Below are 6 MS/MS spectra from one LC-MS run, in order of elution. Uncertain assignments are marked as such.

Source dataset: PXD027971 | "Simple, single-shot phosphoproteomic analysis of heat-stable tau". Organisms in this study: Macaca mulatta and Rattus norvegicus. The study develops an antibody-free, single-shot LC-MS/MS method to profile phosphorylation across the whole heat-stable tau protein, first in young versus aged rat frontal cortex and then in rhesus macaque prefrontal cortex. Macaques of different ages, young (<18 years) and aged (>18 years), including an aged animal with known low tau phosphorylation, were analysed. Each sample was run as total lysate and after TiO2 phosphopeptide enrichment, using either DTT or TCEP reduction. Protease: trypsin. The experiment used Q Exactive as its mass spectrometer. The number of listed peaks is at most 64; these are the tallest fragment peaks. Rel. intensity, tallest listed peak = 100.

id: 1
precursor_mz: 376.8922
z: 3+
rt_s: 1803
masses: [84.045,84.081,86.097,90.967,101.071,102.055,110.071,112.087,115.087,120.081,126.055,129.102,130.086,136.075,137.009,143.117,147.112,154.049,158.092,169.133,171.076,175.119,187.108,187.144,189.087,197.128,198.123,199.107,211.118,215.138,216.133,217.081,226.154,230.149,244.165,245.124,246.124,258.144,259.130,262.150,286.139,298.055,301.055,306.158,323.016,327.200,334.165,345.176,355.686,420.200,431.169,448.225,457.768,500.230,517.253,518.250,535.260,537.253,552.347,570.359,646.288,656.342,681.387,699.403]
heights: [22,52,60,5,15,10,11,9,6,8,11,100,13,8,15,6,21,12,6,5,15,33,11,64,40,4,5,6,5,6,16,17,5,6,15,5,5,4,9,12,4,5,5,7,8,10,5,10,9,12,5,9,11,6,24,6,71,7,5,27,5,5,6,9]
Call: TLSKEPTKPK (0.99)
Modified residues: none | Bond coverage: 5 of 9 | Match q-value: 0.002 | Residues the ladder does not order: T1-L2, S3-K4, P6-K8
Fragment annotation: [(84.045, "imm. E-H2O"), (84.081, "imm. K-NH3"), (86.097, "imm. L/I"), (102.055, "imm. E"), (129.102, "y1-H2O"), (130.086, "y1-NH3"), (147.112, "y1"), (187.144, "a2"), (197.128, "b2-H2O"), (215.138, "b2"), (226.154, "y2-H2O"), (244.165, "y2"), (327.200, "internal PTK"), (345.176, "internal SKE"), (457.768, "y8(2+)"), (552.347, "y5-H2O"), (570.359, "y5"), (681.387, "y6-H2O"), (699.403, "y6")]

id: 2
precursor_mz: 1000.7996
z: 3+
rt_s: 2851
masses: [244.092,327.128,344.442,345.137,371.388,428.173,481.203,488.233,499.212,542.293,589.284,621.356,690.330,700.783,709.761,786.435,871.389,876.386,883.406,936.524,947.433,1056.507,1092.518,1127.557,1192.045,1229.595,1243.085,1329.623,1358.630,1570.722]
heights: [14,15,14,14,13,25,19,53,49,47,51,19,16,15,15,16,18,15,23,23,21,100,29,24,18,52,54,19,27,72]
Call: GEGTTATEAAPATGSKPDEPGKAGETPSEEK (0.90)
Modified residues: none | Bond coverage: 12 of 30 | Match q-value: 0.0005 | Taxon: Macaca mulatta | Residues the ladder does not order: G1-G3, T5-T7, P11-K16, P17-D18, P20-K22, G24-E25, P27-K31
Fragment annotation: [(244.092, "b3"), (327.128, "b4-H2O"), (345.137, "b4"), (428.173, "b5-H2O"), (499.212, "b6-H2O"), (542.293, "internal PATGSK"), (589.284, "y5"), (690.330, "y6"), (871.389, "b10-H2O"), (876.386, "y8"), (947.433, "y9"), (1056.507, "y21(2+)"), (1127.557, "y23(2+)"), (1192.045, "y24(2+)"), (1229.595, "y12"), (1358.630, "y13"), (1570.722, "y15")]

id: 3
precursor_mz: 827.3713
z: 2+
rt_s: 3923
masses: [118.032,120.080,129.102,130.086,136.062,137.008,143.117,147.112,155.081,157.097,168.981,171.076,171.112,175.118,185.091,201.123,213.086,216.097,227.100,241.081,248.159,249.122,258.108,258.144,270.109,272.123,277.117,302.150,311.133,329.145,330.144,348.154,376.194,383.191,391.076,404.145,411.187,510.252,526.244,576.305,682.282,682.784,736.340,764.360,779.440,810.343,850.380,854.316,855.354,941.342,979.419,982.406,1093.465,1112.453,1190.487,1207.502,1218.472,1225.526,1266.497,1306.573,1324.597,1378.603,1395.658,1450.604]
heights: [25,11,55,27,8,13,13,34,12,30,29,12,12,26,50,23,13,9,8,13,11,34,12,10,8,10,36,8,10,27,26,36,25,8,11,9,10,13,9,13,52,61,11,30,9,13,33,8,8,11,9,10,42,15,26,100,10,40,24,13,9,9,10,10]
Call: EFAVNNENC(cam)SLSNR (0.99)
Modified residues: carbamidomethylation on C9 | Bond coverage: 10 of 13 | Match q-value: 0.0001 | Residues the ladder does not order: E1-F2, S10-L11, S12-N13
Fragment annotation: [(120.080, "imm. F"), (175.118, "y1"), (249.122, "a2"), (277.117, "b2"), (330.144, "b3-H2O"), (348.154, "b3"), (376.194, "y3"), (576.305, "y5"), (736.340, "y6"), (850.380, "y7"), (979.419, "y8"), (1093.465, "y9"), (1190.487, "y10-NH3"), (1207.502, "y10"), (1306.573, "y11")]

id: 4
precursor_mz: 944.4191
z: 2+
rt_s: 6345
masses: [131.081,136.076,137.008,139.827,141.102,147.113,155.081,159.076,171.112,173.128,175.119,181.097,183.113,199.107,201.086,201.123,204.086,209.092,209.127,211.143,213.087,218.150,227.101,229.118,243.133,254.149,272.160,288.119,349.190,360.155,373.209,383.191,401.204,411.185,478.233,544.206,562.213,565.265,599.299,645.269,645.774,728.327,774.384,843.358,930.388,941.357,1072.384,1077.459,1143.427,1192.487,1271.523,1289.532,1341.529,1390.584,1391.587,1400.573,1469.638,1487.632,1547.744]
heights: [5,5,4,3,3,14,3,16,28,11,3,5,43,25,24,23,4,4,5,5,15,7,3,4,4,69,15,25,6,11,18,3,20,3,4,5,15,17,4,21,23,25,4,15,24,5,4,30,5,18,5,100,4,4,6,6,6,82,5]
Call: LSAEPTPDFSDYSEMAK (0.99)
Modified residues: none | Bond coverage: 15 of 16 | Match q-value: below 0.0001 | Residues the ladder does not order: L1-S2
Fragment annotation: [(131.081, "internal SA-CO"), (136.076, "imm. Y"), (147.113, "y1"), (159.076, "internal SA"), (171.112, "internal PT-CO"), (173.128, "a2"), (181.097, "internal PT-H2O"), (183.113, "b2-H2O"), (199.107, "internal PT"), (201.086, "internal AE"), (201.123, "b2"), (209.092, "internal EP-H2O"), (213.087, "internal PD"), (218.150, "y2"), (227.101, "internal EP"), (254.149, "b3-H2O"), (272.160, "b3"), (288.119, "internal SAE"), (349.190, "y3"), (360.155, "internal PDF"), (373.209, "a4"), (383.191, "b4-H2O"), (401.204, "b4"), (411.185, "internal PTPD"), (478.233, "y4"), (562.213, "internal PDFSD"), (565.265, "y5"), (599.299, "b6"), (645.269, "y11(2+)"), (645.774, "y11(2+)+i"), (728.327, "y6"), (843.358, "y7"), (930.388, "y8"), (1077.459, "y9"), (1192.487, "y10"), (1271.523, "y11-H2O"), (1289.532, "y11"), (1390.584, "y12"), (1391.587, "y12+i"), (1469.638, "y13-H2O"), (1487.632, "y13")]

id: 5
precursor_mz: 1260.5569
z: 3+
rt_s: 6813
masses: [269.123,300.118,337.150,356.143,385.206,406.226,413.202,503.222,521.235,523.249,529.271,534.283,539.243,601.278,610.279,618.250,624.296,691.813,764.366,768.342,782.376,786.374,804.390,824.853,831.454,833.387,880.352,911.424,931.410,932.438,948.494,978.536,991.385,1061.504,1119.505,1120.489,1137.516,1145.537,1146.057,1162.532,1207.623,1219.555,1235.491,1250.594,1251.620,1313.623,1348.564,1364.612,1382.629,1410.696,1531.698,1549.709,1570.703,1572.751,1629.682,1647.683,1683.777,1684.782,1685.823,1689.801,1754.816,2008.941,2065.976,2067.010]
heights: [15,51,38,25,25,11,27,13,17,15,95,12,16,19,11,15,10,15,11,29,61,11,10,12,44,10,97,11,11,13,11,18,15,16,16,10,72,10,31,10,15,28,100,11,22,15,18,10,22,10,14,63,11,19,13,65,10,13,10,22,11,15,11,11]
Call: EPQPSPPAQETGYSTLAQSYPSDLPEEPSS(ph)PQER (0.75); EPQPSPPAQETGYSTLAQSYPSDLPEEPS(ph)SPQER (0.15)
Fragment annotation (best match): [(300.118, "internal PSD"), (337.150, "b3-H2O"), (356.143, "internal PEE"), (413.202, "internal PSDL"), (521.235, "b5-H2O"), (523.249, "internal PPAQE"), (529.271, "y4"), (539.243, "b5"), (618.250, "y10(2+)"), (624.296, "internal PPAQET"), (782.376, "y7-H3PO4"), (786.374, "b8-H2O"), (804.390, "b8"), (880.352, "y7"), (911.424, "y8-H3PO4"), (932.438, "b9"), (991.385, "y8-H2O"), (1137.516, "y10-H3PO4"), (1162.532, "b11"), (1219.555, "b12"), (1235.491, "y10"), (1250.594, "y11-H3PO4"), (1348.564, "y11"), (1364.612, "b13-H2O"), (1382.629, "b13"), (1549.709, "y14-H3PO4"), (1570.703, "b15"), (1629.682, "y14-H2O"), (1647.683, "y14"), (1683.777, "b16"), (1684.782, "b16+i"), (1754.816, "b17")]

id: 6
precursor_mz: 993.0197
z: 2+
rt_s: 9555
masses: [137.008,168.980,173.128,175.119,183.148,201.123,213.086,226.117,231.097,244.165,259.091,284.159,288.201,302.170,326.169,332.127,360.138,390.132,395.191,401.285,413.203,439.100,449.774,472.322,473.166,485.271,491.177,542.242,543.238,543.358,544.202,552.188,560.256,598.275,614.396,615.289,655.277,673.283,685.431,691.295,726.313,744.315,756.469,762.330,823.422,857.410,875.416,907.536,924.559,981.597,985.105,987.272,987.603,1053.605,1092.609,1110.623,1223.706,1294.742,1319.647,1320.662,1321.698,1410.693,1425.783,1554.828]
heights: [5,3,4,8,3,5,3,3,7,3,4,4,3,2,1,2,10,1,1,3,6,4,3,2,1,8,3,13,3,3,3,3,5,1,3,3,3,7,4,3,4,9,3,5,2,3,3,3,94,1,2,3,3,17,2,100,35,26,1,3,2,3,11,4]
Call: SLTEEMALGEPAAAAAALLR (0.99)
Modified residues: none | Bond coverage: 17 of 19 | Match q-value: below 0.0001 | Residues the ladder does not order: S1-L2, P11-A12
Fragment annotation: [(173.128, "a2"), (175.119, "y1"), (201.123, "b2"), (213.086, "internal TE-H2O"), (231.097, "internal TE"), (259.091, "internal EE"), (284.159, "b3-H2O"), (288.201, "y2"), (302.170, "b3"), (332.127, "internal EMA"), (360.138, "internal TEE"), (390.132, "internal EEM"), (401.285, "y3"), (413.203, "b4-H2O"), (472.322, "y4"), (491.177, "internal TEEM"), (542.242, "b5-H2O"), (543.358, "y5"), (560.256, "b5"), (614.396, "y6"), (673.283, "b6-H2O"), (685.431, "y7"), (691.295, "b6"), (744.315, "b7-H2O"), (756.469, "y8"), (762.330, "b7"), (857.410, "b8-H2O"), (875.416, "b8"), (907.536, "y10-NH3"), (924.559, "y10"), (1053.605, "y11"), (1092.609, "y12-H2O"), (1110.623, "y12"), (1223.706, "y13"), (1294.742, "y14"), (1425.783, "y15"), (1554.828, "y16")]